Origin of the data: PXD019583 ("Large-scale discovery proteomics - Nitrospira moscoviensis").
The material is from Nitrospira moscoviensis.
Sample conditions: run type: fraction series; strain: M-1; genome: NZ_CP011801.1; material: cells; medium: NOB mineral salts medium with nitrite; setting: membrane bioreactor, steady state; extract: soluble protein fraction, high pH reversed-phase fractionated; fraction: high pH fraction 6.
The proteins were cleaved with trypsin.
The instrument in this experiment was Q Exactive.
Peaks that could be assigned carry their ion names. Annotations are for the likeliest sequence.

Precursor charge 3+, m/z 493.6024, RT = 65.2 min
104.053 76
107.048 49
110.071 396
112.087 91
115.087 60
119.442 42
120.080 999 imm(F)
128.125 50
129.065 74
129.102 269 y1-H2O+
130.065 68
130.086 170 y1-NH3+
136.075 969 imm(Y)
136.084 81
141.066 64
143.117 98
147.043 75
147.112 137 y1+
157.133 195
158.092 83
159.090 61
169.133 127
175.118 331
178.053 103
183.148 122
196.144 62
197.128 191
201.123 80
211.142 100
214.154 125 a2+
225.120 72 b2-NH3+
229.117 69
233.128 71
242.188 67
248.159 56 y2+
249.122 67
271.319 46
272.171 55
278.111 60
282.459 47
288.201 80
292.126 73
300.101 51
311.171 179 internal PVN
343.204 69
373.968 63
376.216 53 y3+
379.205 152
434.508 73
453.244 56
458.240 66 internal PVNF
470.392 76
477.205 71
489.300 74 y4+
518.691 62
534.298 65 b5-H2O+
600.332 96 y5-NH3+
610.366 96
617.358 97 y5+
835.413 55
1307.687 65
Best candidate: QLPVNFYQIQTK, probable, 90%
Modifications: none
Monoisotopic mass: 1477.7929 Da
Precursor mass error: -5.1 ppm
Matched intensity: 45%
Backbone bonds with an ion: 5 of 11
Organism: Nitrospira moscoviensis
Order not shown by the fragments: Q1-Y7